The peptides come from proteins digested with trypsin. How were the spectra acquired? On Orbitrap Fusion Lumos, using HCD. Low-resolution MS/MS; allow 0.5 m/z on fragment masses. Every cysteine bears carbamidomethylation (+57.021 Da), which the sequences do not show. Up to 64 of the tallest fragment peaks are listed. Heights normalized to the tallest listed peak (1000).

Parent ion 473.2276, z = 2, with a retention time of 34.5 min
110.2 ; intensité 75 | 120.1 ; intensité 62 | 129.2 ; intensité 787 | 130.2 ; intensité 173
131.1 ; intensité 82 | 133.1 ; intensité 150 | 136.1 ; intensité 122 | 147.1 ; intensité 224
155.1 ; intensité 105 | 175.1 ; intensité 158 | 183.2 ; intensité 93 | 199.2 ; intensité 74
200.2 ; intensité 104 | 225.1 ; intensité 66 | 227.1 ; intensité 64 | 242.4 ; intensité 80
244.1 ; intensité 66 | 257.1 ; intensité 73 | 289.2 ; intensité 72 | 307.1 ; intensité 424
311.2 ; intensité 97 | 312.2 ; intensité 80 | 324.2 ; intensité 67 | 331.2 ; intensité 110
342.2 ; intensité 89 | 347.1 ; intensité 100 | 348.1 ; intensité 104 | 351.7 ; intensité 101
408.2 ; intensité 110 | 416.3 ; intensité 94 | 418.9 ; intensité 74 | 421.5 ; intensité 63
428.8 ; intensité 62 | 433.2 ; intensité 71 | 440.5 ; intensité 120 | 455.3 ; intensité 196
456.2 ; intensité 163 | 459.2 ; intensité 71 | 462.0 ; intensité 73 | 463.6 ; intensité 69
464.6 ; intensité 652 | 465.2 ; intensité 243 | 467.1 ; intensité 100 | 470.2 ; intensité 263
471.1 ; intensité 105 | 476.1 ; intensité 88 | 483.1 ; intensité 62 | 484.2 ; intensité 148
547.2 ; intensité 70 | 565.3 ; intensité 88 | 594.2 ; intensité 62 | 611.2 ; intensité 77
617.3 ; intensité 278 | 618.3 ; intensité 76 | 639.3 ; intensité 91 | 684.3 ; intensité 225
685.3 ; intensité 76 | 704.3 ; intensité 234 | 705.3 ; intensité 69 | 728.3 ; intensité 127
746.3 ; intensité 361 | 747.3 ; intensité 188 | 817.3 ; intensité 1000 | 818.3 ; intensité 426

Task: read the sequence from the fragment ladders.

With m/z 473.2276 and charge 2+, the precursor has a neutral mass of 944.441 Da.

y series, read from the C-terminus, starting from water plus a proton (19.018):
y1 147.1: +128.1 = K/Q
y2 307.1: +160.0 = C(+57.02)
y3 470.2: +163.1 = Y
y4 617.3: +147.1 = F
y5 746.3: +129.0 = E
y6 817.3: +71.0 = A
The whole peptide (MH+) lies 128.1 above the last y ion, matching K/Q

From the N-terminus, the b series, with one proton (1.007) as its origin:
b2 200.2: +199.2 = possibly A + K/Q
b4 476.1: +275.9 = possibly E + F, or E + M(+15.99), or L/I + Y
b5 639.3: +163.2 = Y
Mass difference, last b ion to MH+ minus H2O: 288.1 = possibly C(+57.02) + K/Q

The matched peptide reads KAEFYCK and has a calculated mass of 944.443 Da. Telling K from Q takes more than these masses.

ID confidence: 0.99
Fragment ions: 147.1 is y_1, 307.1 is y_2, 470.2 is y_3, 617.3 is y_4, 746.3 is y_5, 817.3 is y_6, 200.2 is b_2, 476.1 is b_4, 639.3 is b_5, 129.2 is y_1-H2O, 289.2 is y_2-H2O, 728.3 is y_5-H2O, 183.2 is b_2-NH3, 311.2 is b_3-H2O, 459.2 is b_4-NH3, 464.6 is p-H2O(2+), 120.1 is imm. F, 136.1 is imm. Y, 471.1 is y_3 isotope, 618.3 is y_4 isotope, 747.3 is y_5 isotope, 818.3 is y_6 isotope